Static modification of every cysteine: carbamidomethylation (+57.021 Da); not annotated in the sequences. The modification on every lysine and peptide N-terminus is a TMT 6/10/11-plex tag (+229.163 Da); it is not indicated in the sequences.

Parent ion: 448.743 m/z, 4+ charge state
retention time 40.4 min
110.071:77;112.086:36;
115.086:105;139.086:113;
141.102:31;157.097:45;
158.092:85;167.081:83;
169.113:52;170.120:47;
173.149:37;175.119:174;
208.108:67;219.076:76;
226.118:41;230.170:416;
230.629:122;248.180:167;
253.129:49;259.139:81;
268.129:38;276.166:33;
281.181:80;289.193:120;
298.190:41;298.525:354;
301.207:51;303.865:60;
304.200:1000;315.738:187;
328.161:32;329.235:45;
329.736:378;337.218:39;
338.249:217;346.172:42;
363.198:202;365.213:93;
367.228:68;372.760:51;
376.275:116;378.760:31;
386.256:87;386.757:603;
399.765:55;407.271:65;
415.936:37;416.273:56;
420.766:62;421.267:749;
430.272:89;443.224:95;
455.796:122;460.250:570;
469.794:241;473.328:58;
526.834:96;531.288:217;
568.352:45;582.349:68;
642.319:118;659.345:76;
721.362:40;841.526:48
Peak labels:
mz,ion
175.119,y1 +R
276.166,y2 +T
363.198,y3 +S
460.250,y4 +P
230.629,y4²⁺
531.288,y5 +A
659.345,y6 +Q
301.207,b1 +A
329.736,b2²⁺ +K
386.757,b3²⁺ +N
158.092,y1-NH3
259.139,y2-NH3
346.172,y3-NH3
443.224,y4-NH3
642.319,y6-NH3
841.526,b4-H3PO4
421.267,b4-H3PO4²⁺
469.794,b5-H3PO4²⁺
582.349,b7-H3PO4²⁺
226.118,int PQ
112.086,R-NH3 immonium
230.170,intact tag
Rank 1: AKNS[+79.9663]PPQAPSTR
Probability correct: 99%
Next best: -
Chemical formula: C68[13C]8H129N20[15N]2O25P; Calculated monoisotopic mass: 1790.9446 Da; Intensity explained: 51%; Bonds covered: 9 of 11; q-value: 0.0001; Taxon: Homo sapiens; Observed mass: 1790.943 Da

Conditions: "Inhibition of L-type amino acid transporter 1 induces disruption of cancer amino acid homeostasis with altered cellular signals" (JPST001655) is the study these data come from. Biological source: Homo sapiens. Conditions of this sample: material: biliary tract cancer cells; strain: KKU-100; time: 15 min; extract: Fe(III)-IMAC phosphopeptide enrichment. Enzyme used for proteolysis: trypsin. The instrument in this experiment was Q Exactive.